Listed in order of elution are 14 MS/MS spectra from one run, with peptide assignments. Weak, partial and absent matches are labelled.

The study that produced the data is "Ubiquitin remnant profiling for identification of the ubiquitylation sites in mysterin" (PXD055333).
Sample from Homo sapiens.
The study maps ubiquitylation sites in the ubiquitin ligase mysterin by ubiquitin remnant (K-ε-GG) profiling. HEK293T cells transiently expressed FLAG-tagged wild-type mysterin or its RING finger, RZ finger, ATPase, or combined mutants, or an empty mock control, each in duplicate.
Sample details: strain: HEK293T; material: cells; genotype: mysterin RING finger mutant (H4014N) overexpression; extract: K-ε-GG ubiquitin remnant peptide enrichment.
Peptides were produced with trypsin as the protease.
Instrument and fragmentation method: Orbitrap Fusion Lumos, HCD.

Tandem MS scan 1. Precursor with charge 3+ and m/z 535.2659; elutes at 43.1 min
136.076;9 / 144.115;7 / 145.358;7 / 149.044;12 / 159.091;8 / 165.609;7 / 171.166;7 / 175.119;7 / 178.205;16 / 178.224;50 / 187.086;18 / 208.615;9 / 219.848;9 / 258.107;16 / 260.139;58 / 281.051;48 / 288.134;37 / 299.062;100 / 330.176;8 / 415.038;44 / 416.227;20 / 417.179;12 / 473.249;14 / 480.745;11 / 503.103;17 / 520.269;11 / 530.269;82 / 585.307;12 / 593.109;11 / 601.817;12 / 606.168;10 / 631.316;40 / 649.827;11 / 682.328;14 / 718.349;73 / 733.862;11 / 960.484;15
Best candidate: TWEQVK(gg)STGGPSGR
Estimated probability: 0.99
Molecular formula: C67H106N22O24
Matched intensity: 51%
Source protein: Kelch domain-containing protein 4 (KLHDC4, Q8TBB5)
Protein positions: 164-177
Protein's organism: Homo sapiens
Peak assignments: 530.269 [y6], 718.349 [y8], 260.139 [a2], 631.316 [y7], 288.134 [b2], 416.227 [y4], 258.107 [int(EQ)], 960.484 [y9], 473.249 [y5], 417.179 [b3], 585.307 [y11-H2O++], 649.827 [y12-H2O++], 480.745 [y9++], 208.615 [y4++], 330.176 [int(K(gg)S)], 159.091 [imm. W], 175.119 [y1]

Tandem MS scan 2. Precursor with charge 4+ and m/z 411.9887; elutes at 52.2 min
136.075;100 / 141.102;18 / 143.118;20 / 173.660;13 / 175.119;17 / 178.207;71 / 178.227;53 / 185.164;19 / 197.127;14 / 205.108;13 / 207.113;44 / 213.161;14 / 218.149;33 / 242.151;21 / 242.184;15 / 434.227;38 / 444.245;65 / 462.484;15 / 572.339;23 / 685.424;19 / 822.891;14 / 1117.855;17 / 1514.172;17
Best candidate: AYEK(gg)LQILKPEAK
Estimated probability: 0.90
Molecular formula: C75H125N19O22
Matched intensity: 48%
Source protein: Dual specificity protein phosphatase 12 (DUSP12, Q9UNI6)
Protein positions: 141-153
Protein's organism: Homo sapiens
Peak assignments: 136.075 [imm. Y], 444.245 [y4], 207.113 [a2], 218.149 [y2], 572.339 [y5], 242.151 [int(LQ)], 685.424 [y6], 242.184 [int(LK)]

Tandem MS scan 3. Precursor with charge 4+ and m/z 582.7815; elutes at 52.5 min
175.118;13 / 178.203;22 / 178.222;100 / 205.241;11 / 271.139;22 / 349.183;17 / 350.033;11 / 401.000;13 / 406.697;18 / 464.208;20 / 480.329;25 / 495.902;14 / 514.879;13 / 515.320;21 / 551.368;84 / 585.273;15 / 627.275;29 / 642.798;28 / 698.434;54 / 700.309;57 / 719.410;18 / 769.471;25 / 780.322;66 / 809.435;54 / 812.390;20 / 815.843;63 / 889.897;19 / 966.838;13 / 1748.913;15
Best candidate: RPLLAFAC(cam)DDK(gg)DGKYDSSR
Estimated probability: 0.99
Molecular formula: C98H154N30O34S
Matched intensity: 61%
Source protein: THO complex subunit 3 (THOC3, Q96J01)
Protein positions: 319-337
Protein's organism: Homo sapiens
Peak assignments: 551.368 [b5], 780.322 [y12++], 815.843 [y13++], 700.309 [y11++], 698.434 [b6], 627.275 [y5], 642.798 [y10++], 769.471 [b7], 480.329 [b4], 812.390 [y7], 464.208 [y4], 406.697 [y7++], 349.183 [y3], 585.273 [y9++], 175.118 [y1]

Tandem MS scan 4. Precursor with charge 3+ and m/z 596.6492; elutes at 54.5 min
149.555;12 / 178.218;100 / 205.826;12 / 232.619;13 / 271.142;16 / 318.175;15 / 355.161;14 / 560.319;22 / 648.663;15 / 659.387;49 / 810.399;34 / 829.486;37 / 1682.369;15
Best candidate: TPLQESATMAVVK(gg)GNK
Estimated probability: 0.90
Molecular formula: C75H130N22O26S
Matched intensity: 44%
Source protein: ATP-dependent DNA helicase Q5 (RECQL5, O94762)
Protein positions: 31-46
Protein's organism: Homo sapiens
Peak assignments: 659.387 [y5], 829.486 [y7], 810.399 [b8-H2O], 560.319 [y4], 318.175 [y3]

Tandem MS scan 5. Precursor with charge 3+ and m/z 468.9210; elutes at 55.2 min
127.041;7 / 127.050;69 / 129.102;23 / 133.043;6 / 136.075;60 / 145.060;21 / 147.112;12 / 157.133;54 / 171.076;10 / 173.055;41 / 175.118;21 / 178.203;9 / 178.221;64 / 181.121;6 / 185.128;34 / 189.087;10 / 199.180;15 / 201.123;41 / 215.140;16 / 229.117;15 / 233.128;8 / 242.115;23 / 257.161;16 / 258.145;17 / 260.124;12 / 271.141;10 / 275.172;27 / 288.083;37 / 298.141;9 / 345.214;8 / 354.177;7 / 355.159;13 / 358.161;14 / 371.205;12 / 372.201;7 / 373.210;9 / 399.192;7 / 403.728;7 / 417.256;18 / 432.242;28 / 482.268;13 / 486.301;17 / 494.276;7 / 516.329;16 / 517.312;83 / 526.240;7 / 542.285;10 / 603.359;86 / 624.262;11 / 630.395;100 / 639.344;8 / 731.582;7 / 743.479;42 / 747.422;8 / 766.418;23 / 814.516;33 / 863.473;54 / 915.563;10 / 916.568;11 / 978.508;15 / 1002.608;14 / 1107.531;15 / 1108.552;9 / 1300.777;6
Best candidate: IAIEDPYSVK(gg)R
Estimated probability: 0.99
Molecular formula: C62H101N17O20
Matched intensity: 32%
Source protein: Terminal uridylyltransferase 7 (TUT7, Q5VYS8)
Protein positions: 593-603
Protein's organism: Homo sapiens
Peak assignments: 603.359 [y4], 136.075 [imm. Y], 157.133 [a2], 863.473 [y6], 185.128 [b2], 432.242 [y6++], 766.418 [y5], 175.118 [y1], 417.256 [y2], 516.329 [y3], 1107.531 [y8], 978.508 [y7], 358.161 [int(IED)], 542.285 [b5], 639.344 [b6]

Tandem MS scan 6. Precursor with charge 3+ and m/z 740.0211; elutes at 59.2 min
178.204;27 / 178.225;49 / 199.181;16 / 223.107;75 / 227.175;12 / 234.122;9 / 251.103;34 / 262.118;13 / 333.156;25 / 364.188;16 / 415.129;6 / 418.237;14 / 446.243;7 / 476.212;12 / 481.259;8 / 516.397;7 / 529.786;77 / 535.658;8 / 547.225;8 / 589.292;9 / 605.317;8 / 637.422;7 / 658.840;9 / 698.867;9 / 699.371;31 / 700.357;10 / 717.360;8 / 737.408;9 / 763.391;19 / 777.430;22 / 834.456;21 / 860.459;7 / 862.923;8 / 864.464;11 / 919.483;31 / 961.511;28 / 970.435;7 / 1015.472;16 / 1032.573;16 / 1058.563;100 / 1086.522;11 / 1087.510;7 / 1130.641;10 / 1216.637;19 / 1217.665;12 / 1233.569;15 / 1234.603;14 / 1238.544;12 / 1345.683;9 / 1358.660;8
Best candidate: SYLMTNYESAPPSPQYK(gg)K
Estimated probability: 0.65
Next best: SYLMTNYESAPPSPQYKK(gg) (confidence 0.25)
Positional isomers that this scan does not fully resolve.
Source protein: Gamma-glutamylcyclotransferase (GGCT, O75223)
Protein positions: 124-141
Protein's organism: Homo sapiens
Peak assignments (first sequence): 1058.563 [y8], 529.786 [y8++], 223.107 [a2], 251.103 [b2], 961.511 [y7], 777.430 [y5], 1216.637 [y10], 364.188 [b3], 476.212 [int(SPQY)], 864.464 [y6], 1345.683 [y11], 481.259 [y7++]

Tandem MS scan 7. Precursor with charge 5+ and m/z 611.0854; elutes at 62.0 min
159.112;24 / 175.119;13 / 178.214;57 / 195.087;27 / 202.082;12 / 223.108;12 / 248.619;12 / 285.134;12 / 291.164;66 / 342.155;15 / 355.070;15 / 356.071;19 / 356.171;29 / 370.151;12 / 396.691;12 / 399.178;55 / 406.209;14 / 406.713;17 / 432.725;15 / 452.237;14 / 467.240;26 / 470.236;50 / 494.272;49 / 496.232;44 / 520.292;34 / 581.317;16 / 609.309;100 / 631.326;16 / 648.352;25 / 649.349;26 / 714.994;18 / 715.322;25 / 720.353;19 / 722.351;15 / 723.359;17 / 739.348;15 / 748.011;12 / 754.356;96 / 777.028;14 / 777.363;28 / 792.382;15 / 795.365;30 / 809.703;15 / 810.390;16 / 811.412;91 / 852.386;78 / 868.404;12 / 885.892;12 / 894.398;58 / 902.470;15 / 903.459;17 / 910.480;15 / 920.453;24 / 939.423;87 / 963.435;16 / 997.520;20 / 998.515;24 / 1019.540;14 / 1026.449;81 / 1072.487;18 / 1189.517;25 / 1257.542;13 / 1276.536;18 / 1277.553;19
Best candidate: GHFGPINSVAFHPDGK(gg)SYSSGGEDGYVR
Estimated probability: 0.99
Molecular formula: C134H191N39O44
Matched intensity: 51%
Source protein: Eukaryotic translation initiation factor 3 subunit I (EIF3I, Q13347)
Protein positions: 283-310
Protein's organism: Homo sapiens
Peak assignments: 609.309 [b6], 939.423 [y9], 1026.449 [y10], 852.386 [y8], 894.398 [y16++], 399.178 [b4], 494.272 [y4], 496.232 [b5], 795.365 [y7], 356.171 [int(AFH)], 777.363 [y7-H2O], 195.087 [b2], 715.322 [y19+++ 13C], 1189.517 [y11], 714.994 [y19+++], 1276.536 [y12], 723.359 [b7], 581.317 [a6], 810.390 [b8], 342.155 [b3], 792.382 [b8-H2O], 777.028 [y21+++], 175.119 [y1], 748.011 [y20+++], 202.082 [int(NS)], 248.619 [b5++], 396.691 [b8-H2O++], 285.134 [int(HF)], 885.892 [y16-NH3++]

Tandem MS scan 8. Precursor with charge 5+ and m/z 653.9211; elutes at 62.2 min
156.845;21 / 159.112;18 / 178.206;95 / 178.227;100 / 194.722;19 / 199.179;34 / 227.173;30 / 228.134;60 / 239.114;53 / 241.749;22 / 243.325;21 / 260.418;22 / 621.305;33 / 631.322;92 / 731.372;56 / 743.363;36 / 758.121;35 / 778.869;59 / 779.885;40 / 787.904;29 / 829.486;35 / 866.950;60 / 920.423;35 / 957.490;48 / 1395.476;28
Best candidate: THSPSSK(gg)DEQSIGLKDSLLAHSSDPVEMR
Estimated probability: 0.35
Next best: THSPSSKDEQSIGLK(gg)DSLLAHSSDPVEMR (confidence 0.25)
Positional isomers that this scan does not fully resolve.
Peak assignments (first sequence): 631.322 [y5], 778.869 [y14++], 239.114 [b2], 920.423 [y8], 621.305 [y11++]

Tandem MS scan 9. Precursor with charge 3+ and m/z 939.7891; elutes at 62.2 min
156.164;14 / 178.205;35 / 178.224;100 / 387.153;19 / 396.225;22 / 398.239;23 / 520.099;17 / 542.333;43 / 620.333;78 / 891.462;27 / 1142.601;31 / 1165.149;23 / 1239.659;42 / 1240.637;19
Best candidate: NTQK(gg)YLQEEENSPPSDSTIPGIQK
Estimated probability: 0.60
Peak assignments: 620.333 [y12++], 542.333 [y5], 1239.659 [y12], 1142.601 [y11], 396.225 [int(PGIQ)], 387.153 [int(QEE)]

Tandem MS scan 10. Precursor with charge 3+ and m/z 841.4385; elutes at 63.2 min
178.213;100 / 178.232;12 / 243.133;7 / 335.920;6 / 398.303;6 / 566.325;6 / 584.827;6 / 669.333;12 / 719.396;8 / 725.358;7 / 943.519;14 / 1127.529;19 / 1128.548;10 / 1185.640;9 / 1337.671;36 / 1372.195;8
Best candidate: LEPHK(gg)PQQIPIDSTVSFGASTR
Estimated probability: 0.60
Peak assignments: 1337.671 [y13], 1127.529 [y11], 669.333 [y13++], 1185.640 [b9], 719.396 [b5], 243.133 [b2], 725.358 [y7]

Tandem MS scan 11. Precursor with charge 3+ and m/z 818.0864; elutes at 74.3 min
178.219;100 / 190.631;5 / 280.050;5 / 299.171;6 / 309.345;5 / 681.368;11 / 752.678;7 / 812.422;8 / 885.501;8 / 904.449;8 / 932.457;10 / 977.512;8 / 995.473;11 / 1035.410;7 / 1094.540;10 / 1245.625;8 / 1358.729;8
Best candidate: RPGAALDPGC(cam)VLAK(gg)MQLDNPSK
Estimated probability: 0.60
Peak assignments: 681.368 [b7], 995.473 [b10], 932.457 [y8], 1094.540 [b11], 1245.625 [y10]

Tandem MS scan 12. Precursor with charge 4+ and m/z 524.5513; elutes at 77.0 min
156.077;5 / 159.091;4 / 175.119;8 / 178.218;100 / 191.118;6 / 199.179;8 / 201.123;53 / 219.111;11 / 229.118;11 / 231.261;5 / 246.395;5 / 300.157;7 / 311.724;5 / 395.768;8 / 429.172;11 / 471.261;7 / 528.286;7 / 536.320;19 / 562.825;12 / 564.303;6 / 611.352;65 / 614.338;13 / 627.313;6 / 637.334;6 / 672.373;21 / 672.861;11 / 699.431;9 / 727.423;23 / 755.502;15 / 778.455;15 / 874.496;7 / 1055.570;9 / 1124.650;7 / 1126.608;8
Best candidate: VRFPNLFPPLK(gg)PETVAR
Estimated probability: 0.90
Molecular formula: C98H155N27O24
Matched intensity: 32%
Source protein: Short-chain dehydrogenase/reductase 3 (DHRS3, O75911)
Protein positions: 232-248
Protein's organism: Homo sapiens
Peak assignments: 611.352 [y10++], 727.423 [b6], 672.373 [y6], 614.338 [b5], 562.825 [y9++], 699.431 [a6], 175.119 [y1], 874.496 [b7], 1124.650 [y9]

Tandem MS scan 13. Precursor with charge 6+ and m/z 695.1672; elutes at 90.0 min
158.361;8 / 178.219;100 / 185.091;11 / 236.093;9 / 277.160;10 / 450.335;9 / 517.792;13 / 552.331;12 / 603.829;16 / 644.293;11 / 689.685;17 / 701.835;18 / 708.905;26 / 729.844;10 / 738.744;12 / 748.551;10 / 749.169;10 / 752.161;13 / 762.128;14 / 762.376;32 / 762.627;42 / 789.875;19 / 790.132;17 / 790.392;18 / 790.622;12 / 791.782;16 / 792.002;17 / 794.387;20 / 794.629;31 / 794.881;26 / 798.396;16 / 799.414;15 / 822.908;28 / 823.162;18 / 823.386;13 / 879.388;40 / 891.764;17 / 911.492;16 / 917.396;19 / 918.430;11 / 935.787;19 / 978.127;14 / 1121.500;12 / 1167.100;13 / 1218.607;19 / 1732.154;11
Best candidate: DPTVHDDVLELEMDELNRHEC(cam)MAPLTALVK(gg)HMHR
Estimated probability: 0.60
Peak assignments: 879.388 [b8], 708.905 [y11++], 917.396 [b23+++], 603.829 [y9++], 978.127 [y23+++], 517.792 [y7++], 1121.500 [b10], 185.091 [a2]

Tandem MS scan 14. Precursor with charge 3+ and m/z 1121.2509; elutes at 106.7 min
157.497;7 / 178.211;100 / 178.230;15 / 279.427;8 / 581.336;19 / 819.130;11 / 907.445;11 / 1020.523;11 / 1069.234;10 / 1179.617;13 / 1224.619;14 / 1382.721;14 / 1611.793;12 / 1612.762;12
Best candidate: LDEQLPK(gg)QIPFTILSGDQGFLELENQFK
Estimated probability: 0.60
Peak assignments: 581.336 [int(QLPK(gg))], 1224.619 [y10], 1179.617 [b9], 1611.793 [y14], 907.445 [y7], 1020.523 [y8]